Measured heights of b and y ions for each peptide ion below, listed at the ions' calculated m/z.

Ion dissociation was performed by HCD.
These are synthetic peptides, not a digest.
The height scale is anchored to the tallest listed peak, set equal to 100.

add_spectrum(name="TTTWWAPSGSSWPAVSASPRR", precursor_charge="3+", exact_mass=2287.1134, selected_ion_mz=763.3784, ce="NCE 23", msms=[
    (175.12, 2, "y1"),
    (203.10, 2, "b2"),
    (304.15, 2, "b3"),
    (337.19, 2, "y6^2+"),
    (490.23, 4, "b4"),
    (650.84, 1, "y12^2+"),
    (676.31, 4, "b5"),
    (679.35, 2, "y13^2+"),
    (722.87, 2, "y14^2+"),
    (747.35, 5, "b6"),
    (771.39, 100, "y15^2+"),
    (806.91, 60, "y16^2+"),
    (899.95, 48, "y17^2+"),
    (931.43, 4, "b8"),
    (992.99, 10, "y18^2+"),
    (1043.52, 6, "y19^2+")
])

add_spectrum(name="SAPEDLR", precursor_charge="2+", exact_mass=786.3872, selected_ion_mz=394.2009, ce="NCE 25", msms=[
    (159.08, 10, "b2"),
    (175.12, 2, "y1"),
    (288.20, 17, "y2"),
    (315.17, 100, "y5^2+"),
    (350.68, 1, "y6^2+"),
    (403.23, 7, "y3"),
    (532.27, 11, "y4"),
    (629.33, 34, "y5")
])

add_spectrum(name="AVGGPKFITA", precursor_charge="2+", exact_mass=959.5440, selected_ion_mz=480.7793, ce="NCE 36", msms=[
    (171.11, 57, "b2"),
    (191.10, 100, "y2"),
    (228.13, 7, "b3"),
    (285.16, 6, "b4"),
    (329.19, 1, "b7^2+"),
    (382.21, 2, "b5"),
    (436.26, 1, "b9^2+"),
    (451.26, 1, "y4"),
    (510.30, 24, "b6"),
    (579.35, 2, "y5"),
    (657.37, 93, "b7"),
    (676.40, 10, "y6"),
    (733.42, 2, "y7"),
    (770.46, 33, "b8"),
    (790.45, 23, "y8"),
    (871.50, 3, "b9")
])

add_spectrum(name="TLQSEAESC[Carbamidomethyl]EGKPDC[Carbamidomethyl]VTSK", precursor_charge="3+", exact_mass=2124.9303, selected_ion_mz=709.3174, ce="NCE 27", msms=[
    (147.11, 5, "y1"),
    (215.14, 38, "b2"),
    (234.14, 6, "y2"),
    (335.19, 5, "y3"),
    (343.20, 13, "b3"),
    (403.69, 2, "y7^2+"),
    (430.23, 4, "b4"),
    (496.25, 2, "y9^2+"),
    (559.27, 3, "b5"),
    (594.29, 8, "y5"),
    (640.78, 6, "y11^2+"),
    (684.30, 24, "y12^2+"),
    (748.82, 14, "y13^2+"),
    (784.34, 36, "y14^2+"),
    (806.37, 18, "y7"),
    (848.86, 22, "y15^2+"),
    (892.38, 100, "y16^2+"),
    (956.41, 80, "y17^2+"),
    (991.49, 5, "y9"),
    (1120.53, 2, "y10"),
    (1367.59, 3, "y12")
])

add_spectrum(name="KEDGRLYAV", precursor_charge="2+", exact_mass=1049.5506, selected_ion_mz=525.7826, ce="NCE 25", msms=[
    (118.09, 8, "y1"),
    (189.12, 12, "y2"),
    (258.14, 8, "b2"),
    (352.19, 3, "y3"),
    (373.17, 17, "b3"),
    (431.72, 36, "b7^2+"),
    (465.27, 3, "y4"),
    (467.24, 87, "b8^2+"),
    (586.29, 3, "b5"),
    (678.39, 24, "y6"),
    (699.38, 4, "b6"),
    (793.42, 61, "y7"),
    (862.44, 10, "b7"),
    (922.46, 100, "y8"),
    (933.48, 7, "b8")
])